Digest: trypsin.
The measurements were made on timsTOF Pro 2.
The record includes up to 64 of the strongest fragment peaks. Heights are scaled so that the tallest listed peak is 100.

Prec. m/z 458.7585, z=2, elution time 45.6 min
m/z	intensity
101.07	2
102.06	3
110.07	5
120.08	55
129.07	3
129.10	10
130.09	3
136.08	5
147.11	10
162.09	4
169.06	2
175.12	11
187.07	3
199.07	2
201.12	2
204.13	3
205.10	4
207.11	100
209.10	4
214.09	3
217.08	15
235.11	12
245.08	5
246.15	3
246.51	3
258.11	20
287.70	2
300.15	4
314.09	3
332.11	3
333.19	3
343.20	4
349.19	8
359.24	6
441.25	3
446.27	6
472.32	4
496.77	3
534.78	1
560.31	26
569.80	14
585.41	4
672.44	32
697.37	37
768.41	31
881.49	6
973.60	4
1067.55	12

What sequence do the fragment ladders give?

At charge 2+, a precursor m/z of 458.7585 gives a neutral mass of 915.502 Da.

Starting from water plus a proton (19.018), the y series reads from the C-terminus:
y1 175.12: +156.10 = R
y2 246.15: +71.03 = A
y3 359.24: +113.09 = L/I
y4 472.32: +113.08 = L/I
y5 585.41: +113.09 = L/I
y6 672.44: +87.03 = S
Step from the last y ion to MH+: 244.07 = tentatively D + E, or M(+15.99) + P, order unknown

Reading the b ions from the N-terminus, with a proton (1.007) as the start:
b2 245.08: +244.07 = tentatively D + E, or M(+15.99) + P, order unknown
b3 332.11: +87.03 = S

Combined: (244.07 Da)SLLLAR. These steps give only the mass of each gap. L = Leu or Ile.

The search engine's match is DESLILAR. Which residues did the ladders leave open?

244.07 = DE (calculated 244.070)
Calculated mass 915.503 Da; observed 915.502 Da.

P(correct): 0.99
What each peak is:
102.06 immonium E
175.12 y1
217.08 a2
245.08 b2
246.15 y2
314.09 b3-H2O
332.11 b3
359.24 y3
472.32 y4
585.41 y5
672.44 y6
Looks chimeric with: SFAGELAHNLSAR, charge 3, m/z 458.24; its peaks: b2 235.11, y3 333.19, y4 446.27, y5 560.31, y6 697.37, y7 768.41, y8 881.49, y10 1067.55